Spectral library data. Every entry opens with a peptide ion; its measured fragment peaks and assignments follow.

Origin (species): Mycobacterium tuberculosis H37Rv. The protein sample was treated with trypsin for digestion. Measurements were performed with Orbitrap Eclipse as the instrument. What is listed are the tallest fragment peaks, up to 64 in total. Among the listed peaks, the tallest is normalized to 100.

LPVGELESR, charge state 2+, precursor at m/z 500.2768
110.071 8
116.070 5
119.040 9
119.049 98
120.081 34
129.102 20
130.086 10
130.135 6
136.075 32
142.938 6
143.118 14
147.113 12
155.118 8
157.133 10
158.093 10 y1-NH3
158.843 6
163.668 8
169.133 32
171.112 11
174.476 7
175.119 44 y1
178.054 7
181.666 20
183.113 8
183.149 17 a2
197.128 15
201.122 9
217.118 17
219.115 8
226.120 13
229.155 8
233.165 8
236.023 8
244.092 10
246.155 9
249.995 13
262.150 22 y2
269.122 10
275.171 8
298.953 8
329.245 8
338.084 9
343.041 34
350.653 14
437.242 8
443.735 41 y8²⁺
450.250 10
452.236 10
456.356 9
504.279 12 y4
532.227 11
569.320 9
610.277 22
660.333 9
687.375 12
690.343 100 y6
693.315 14
781.383 9
789.410 56 y7
872.373 13
886.459 21 y8
Match confidence: high

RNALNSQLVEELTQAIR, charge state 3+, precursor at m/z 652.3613
110.072 9
120.081 18
129.102 9
130.065 49
136.076 13
159.091 13
170.060 20
173.128 15
175.119 31 y1
181.658 28
185.165 12
187.146 10
201.124 18 int. VE-CO
229.118 14 int. VE
263.139 10
285.163 11 b5²⁺
319.673 21 b6-H2O²⁺
328.187 16
328.679 13 b6²⁺
341.018 10
342.019 16
355.070 16
359.027 16
359.240 21 y3
360.029 19
369.175 16
383.703 13 b7-H2O²⁺
429.087 11
430.092 17
449.249 22 b8²⁺
455.273 18 b4
470.273 9 y4-NH3
482.259 13
487.299 23 y4
547.282 10
569.315 23 b5
588.348 72 y5
595.307 10
601.346 29
604.307 59
701.432 33 y6
703.376 25
714.429 23
751.390 11
784.408 83 b7
799.414 12
814.469 11
830.473 47 y7
865.442 14
869.499 14 a8
897.490 66 b8
920.509 19
922.464 10
941.497 15 y8-H2O
959.516 100 y8
996.557 24 b9
1058.579 44 y9
1060.566 10
1107.565 11
1125.602 10 b10
1171.651 10
1172.637 14
1191.614 10
1254.655 13 b11
Match confidence: high

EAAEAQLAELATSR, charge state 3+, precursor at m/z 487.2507
120.080 25
129.102 16
130.086 12
136.075 13
141.102 8
143.118 7
147.112 24
155.081 10
157.133 9
169.097 10
173.092 8 a2
175.119 12 y1
181.666 9
185.165 7
199.180 8
200.103 6
201.087 11 b2
217.133 7
226.154 7
244.165 33
245.128 6 y2-NH3
246.181 6
254.161 15
268.165 8
272.123 10 b3
288.203 20
300.138 10
343.235 6
358.208 8
359.265 10
363.200 16 y3
383.155 9 b4-H2O
409.733 11
414.192 12
421.753 100
429.234 6
434.236 35 y4
454.194 12 b5-H2O
472.206 6 b5
484.242 11
500.271 8
533.269 6
547.320 28 y5
574.338 11
575.340 25
582.250 7 b6-H2O
597.326 15
600.263 10 b6
658.358 6 y6-H2O
674.407 31
676.362 34 y6
691.343 8
696.393 8
721.407 9
731.401 6
745.446 62
747.400 22 y7
748.400 22
761.385 6
818.462 8
842.497 67
860.469 13
861.483 6
875.482 22
Match confidence: high

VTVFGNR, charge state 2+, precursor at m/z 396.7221
110.071 6
111.092 4
120.081 20 immonium F
128.107 27
129.102 15
130.086 8
136.075 4
138.091 6
147.113 10
155.119 5
158.092 11 y1-NH3
173.128 60 a2
175.119 32 y1
181.654 4
181.670 4
183.113 24 b2-H2O
185.165 26
187.143 4
193.065 4
201.123 28 b2
209.880 5
217.082 9
219.149 9
219.918 10
230.150 4
231.955 9
244.165 4
248.161 17
253.167 4
255.110 7
267.910 7
272.135 8 y2-NH3
282.182 4 b3-H2O
289.164 4 y2
298.141 5
311.146 4
312.131 7
319.138 4 int. FGN
329.158 12 y3-NH3
332.169 4
346.184 29 y3
361.247 5
363.251 7
368.231 4
375.235 3
415.210 3
432.212 4
433.217 6
459.198 8
459.269 5
476.227 16 y4-NH3
477.279 4
493.253 100 y4
500.249 4
575.297 6 y5-NH3
577.318 5
578.323 16
579.326 20
592.322 78 y5
649.341 4
676.356 5
678.392 8
693.369 46 y6
703.355 4
Match confidence: high

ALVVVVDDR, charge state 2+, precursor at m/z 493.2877
110.071 2
120.081 4
136.076 3
143.118 2
157.134 64 a2
158.093 2 y1-NH3
171.149 22 int. VV-CO
175.119 24 y1
185.129 51 b2
185.165 4 int. LV-CO
199.145 15 int. VV
201.088 2
213.160 2 int. LV
216.098 6
236.625 9
239.176 11
250.623 7
273.122 2 y2-NH3
284.198 33 b3
286.158 2
290.147 43 y2
298.215 4 int. VVV
300.157 6
302.160 2 y5²⁺
314.137 3
332.148 6
335.676 2
347.206 3
354.227 2
355.272 3 a4
375.201 2
383.267 10 b4
388.148 3 y3-NH3
400.198 2
405.175 10 y3
460.291 4
465.295 4
474.267 2
484.783 3
487.218 4 y4-NH3
500.241 3
504.244 34 y4
522.270 4
546.303 2
575.317 4
586.288 2 y5-NH3
603.314 93 y5
607.359 4
611.430 3
659.387 3
678.397 5
682.323 2
683.324 2
685.337 8
688.403 3
702.271 2
702.382 100 y6
787.469 3
800.365 11
801.450 54 y7
807.444 3
871.400 6
878.479 4
977.545 2
Match confidence: high